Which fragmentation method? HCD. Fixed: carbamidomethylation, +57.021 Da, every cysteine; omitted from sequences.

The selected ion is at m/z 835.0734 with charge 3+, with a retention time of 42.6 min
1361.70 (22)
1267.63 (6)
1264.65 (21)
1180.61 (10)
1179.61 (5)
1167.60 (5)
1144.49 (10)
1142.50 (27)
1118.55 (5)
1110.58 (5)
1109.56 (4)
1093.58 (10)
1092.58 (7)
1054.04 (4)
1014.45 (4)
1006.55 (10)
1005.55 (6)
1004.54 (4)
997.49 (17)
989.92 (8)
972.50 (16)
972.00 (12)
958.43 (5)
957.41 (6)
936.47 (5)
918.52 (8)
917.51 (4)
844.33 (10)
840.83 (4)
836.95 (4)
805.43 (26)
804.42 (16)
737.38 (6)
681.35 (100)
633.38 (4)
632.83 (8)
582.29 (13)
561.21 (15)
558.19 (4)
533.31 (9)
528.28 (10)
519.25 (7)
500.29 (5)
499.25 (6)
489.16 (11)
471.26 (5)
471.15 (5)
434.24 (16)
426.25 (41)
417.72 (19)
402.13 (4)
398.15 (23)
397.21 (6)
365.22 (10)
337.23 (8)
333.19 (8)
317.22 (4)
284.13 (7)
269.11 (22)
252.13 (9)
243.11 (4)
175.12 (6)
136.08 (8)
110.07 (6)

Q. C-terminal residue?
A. Arginine, i.e. R.

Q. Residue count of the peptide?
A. Peptide length = 23 residues.

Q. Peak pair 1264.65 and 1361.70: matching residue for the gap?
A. Measured gap 97.05 versus residue mass 97.05: a match to proline (P).

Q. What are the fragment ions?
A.
immonium H 110.07
immonium Y 136.08
y1 175.12
internal PPG 252.13
b2 269.11
internal PGE 284.13
internal PPGL 365.22
internal PGEL 397.21
b3 398.15
y8^2+ 417.72
y4 426.25
y9^2+ 499.25
internal PPGLY 528.28
b4 561.21
internal PGELGQ 582.29
y12^2+ 632.83
y13^2+ 681.35
y7 737.38
b7 844.33
b8 957.41
y19^2+ 972.00
y19^2+ 13C 972.50
y9 997.49
y10 1110.58
b10 1142.50
y11 1167.60
y12 1264.65
y13 1361.70

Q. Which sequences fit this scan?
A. MHEYPGELGQPPGLYPSSHPPGR, 0.99

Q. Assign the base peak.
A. That's y13^2+ at m/z 681.35, in other words the last 13 residues (PPGLYPSSHPPGR), charge 2+.

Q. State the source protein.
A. Voltage-dependent L-type calcium channel subunit beta-1 (CACNB1, Q02641), residues 465 to 487.

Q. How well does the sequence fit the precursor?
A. The error is +9.3 ppm relative to the theoretical m/z of 835.0656.